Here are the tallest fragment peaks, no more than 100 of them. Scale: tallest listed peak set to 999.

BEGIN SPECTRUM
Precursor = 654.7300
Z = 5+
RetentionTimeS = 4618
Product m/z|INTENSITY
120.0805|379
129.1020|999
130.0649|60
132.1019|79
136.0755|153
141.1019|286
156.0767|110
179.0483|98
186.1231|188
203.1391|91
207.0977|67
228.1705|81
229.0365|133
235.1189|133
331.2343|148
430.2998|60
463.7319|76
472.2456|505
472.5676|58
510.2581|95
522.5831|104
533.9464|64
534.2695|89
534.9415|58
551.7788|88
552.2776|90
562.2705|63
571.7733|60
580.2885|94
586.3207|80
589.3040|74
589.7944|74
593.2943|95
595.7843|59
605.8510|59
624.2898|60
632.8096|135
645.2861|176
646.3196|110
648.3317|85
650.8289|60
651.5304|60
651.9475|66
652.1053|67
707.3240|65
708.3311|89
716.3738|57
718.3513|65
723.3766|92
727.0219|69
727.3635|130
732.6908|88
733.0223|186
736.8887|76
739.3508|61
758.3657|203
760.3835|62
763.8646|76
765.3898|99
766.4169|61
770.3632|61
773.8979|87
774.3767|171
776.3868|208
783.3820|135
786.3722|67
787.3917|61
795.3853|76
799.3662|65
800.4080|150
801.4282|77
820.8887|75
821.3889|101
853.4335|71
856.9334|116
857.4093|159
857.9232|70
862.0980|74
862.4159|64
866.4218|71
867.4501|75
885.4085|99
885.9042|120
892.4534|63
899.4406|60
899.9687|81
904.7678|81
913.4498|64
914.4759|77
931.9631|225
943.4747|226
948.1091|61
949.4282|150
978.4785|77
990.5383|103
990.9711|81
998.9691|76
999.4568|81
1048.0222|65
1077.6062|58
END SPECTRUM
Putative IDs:
* (+57.02)-KLATDKNDPHLC(+57.02)DFIETHYLNEQVKAI (15%)
* KLATD(+57.02)KNDPHLC(+57.02)DFIETHYLNEQVKAI (10%)
* K(+57.02)LATDKNDPHLC(+57.02)DFIETHYLNEQVKAI (5%)
Measured neutral mass: 3268.614 Da
Labelled peaks, taking the likeliest candidate: {"y1": 132.1019, "y2": 203.1391, "y3": 331.2343, "y4": 430.2998, "y9": 1077.6062, "y19^3": 776.3868, "b1": 186.1231, "b5": 586.3207, "b8": 943.4747, "b8^2": 472.2456, "b10^2": 589.3040, "b13^2": 783.3820, "b13^3": 522.5831, "b15^2": 913.4498, "b22^3": 904.7678, "b2-H2O^2": 141.1019, "b8-NH3^2": 463.7319, "b10-H2O^2": 580.2885, "b13-H2O^2": 774.3767, "Imm-F": 120.0805, "Imm-Y": 136.0755}

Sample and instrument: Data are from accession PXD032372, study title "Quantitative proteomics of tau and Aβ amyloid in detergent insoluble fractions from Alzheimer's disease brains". Sampled organism(s): Homo sapiens. Conditions of this sample: material: frontal cortex; clinical group: Alzheimer's disease. Proteolysis was carried out with Lys-N. The measurements used Orbitrap Eclipse as the mass spectrometer and HCD for fragmentation.